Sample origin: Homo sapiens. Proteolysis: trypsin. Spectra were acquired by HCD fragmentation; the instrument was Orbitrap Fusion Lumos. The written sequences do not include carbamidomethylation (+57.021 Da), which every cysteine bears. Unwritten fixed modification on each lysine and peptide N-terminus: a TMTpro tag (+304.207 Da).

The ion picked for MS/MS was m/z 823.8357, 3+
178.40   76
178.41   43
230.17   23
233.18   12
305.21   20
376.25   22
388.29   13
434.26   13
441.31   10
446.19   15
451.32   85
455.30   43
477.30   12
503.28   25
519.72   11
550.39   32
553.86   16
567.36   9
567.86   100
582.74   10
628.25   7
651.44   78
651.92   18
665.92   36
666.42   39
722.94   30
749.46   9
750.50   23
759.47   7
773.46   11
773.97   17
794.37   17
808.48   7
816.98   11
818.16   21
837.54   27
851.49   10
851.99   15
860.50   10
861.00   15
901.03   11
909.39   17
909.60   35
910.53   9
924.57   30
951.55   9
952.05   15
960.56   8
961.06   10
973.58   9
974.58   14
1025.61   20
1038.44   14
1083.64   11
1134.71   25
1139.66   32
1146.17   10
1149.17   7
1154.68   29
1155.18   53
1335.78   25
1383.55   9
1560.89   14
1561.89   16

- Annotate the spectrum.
  y1 +K 451.32, y2 +V 550.39, y3 +T 651.44, y4 +V 750.50, y5 +S 837.54, y6 +S 924.57, y7 +T 1025.61, y8 +N 1139.66, y10 +PV 1335.78, y12 +PQ 1560.89, b1 +A 376.25, b2 +T 477.30, b3 +K 909.60, b3++ 455.30, b5 +PQ 1134.71, b5++ 567.86, b7++ +PV 665.92, b8++ +N 722.94, b9++ +T 773.46, b10++ +S 816.98, b11++ +S 860.50, b13++ +VT 960.56, b11-H2O++ 851.49, b11-NH3++ 851.99, b12-H2O++ 901.03, b13-H2O++ 951.55, b13-NH3++ 952.05, prec-NH3+++ 818.16, int. TKPQ 759.47, cleaved tag 305.21, b7++ iso1 666.42, b9++ iso1 773.97, b11++ iso1 861.00, b13++ iso1 961.06, y12 iso1 1561.89

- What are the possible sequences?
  {"ATKPQPVNTSSVTVK": 0.99}

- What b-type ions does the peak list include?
  b1, b2, b3, b5, b7, b8, b9, b10, b11 and b13.

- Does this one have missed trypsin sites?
  Missed sites: 0.

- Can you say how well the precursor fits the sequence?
  The calculated m/z equals 823.8334; accordingly, the error equals +2.8 ppm.

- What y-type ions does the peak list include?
  y1, y2, y3, y4, y5, y6, y7, y8, y10 and y12.